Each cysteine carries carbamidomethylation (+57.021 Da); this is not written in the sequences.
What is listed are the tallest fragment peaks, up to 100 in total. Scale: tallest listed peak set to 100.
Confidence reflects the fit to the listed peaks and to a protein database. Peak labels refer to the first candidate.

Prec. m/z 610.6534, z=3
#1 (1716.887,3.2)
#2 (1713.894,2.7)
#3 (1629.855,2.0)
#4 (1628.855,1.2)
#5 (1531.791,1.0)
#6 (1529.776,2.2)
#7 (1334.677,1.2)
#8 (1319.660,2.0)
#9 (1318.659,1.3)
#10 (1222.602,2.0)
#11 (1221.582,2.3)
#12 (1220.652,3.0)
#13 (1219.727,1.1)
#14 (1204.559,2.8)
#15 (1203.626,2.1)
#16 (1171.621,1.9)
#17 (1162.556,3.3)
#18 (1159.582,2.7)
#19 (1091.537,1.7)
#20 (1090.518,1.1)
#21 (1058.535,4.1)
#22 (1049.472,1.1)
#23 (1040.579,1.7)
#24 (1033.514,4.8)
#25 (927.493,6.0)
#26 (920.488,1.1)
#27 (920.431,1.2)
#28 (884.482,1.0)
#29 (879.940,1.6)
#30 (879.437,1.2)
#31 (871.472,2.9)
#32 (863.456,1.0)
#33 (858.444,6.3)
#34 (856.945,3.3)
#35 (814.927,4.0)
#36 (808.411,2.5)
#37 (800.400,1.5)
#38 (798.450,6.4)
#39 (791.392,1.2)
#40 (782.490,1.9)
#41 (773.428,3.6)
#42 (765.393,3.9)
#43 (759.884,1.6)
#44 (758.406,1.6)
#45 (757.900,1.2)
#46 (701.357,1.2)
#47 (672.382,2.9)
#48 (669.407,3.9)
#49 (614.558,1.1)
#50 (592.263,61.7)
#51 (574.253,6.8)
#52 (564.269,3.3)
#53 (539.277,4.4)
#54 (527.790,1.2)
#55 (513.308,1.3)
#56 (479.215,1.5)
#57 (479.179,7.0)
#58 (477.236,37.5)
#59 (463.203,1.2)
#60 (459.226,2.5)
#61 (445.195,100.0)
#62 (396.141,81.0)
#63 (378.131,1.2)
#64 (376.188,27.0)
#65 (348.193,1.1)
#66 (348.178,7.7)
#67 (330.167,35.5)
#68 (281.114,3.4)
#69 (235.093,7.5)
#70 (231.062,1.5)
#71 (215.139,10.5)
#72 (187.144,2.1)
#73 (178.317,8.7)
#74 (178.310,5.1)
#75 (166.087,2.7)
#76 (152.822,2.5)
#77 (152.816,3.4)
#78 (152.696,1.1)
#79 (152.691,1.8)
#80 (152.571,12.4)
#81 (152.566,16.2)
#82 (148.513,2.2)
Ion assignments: 920.488 [y(8)]; 1334.677 [y(11)]; 759.884 [y(13)++]; 808.411 [y(14)++]; 539.277 [y(14)+++]; 672.382 [z(6)]; 773.428 [z(7)]; 1033.514 [z(9)]; 1162.556 [z(10)]; 1318.659 [z(11)]; 800.400 [z(14)++]; 856.945 [z(15)++]; 215.139 [b(2)]; 513.308 [c(5)]; 669.407 [c(6)]; 798.450 [c(7)]; 927.493 [c(8)]; 1058.535 [c(9)]; 1159.582 [c(10)]; 701.357 [c(12)++]; 1529.776 [c(13)]; 765.393 [c(13)++]; 1628.855 [c(14)]; 814.927 [c(14)++]; 858.444 [c(15)++]; 1319.660 [z(11)+H]; 1713.894 [z(15)+H]; 187.144 [a(2)]; 1629.855 [c(14) isotope]
Assignment: TLPPSREEMTKNQVSL [0.90]
Chemical formula: C77H132N22O27S; Calculated monoisotopic mass: 1828.9353 Da; Precursor mass error: +1.7 ppm; Intensity explained: 16%; Cleavages seen: 13 of 15; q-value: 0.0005; Order not fixed by the main ion series: P4-S5, K11-N12

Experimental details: The sample was sourced from Homo sapiens. Experimental condition: method: Orbitrap Fusion Lumos, chymotrypsin digest, EThcD. Protease: chymotrypsin. The peptide ions were fragmented by EThcD.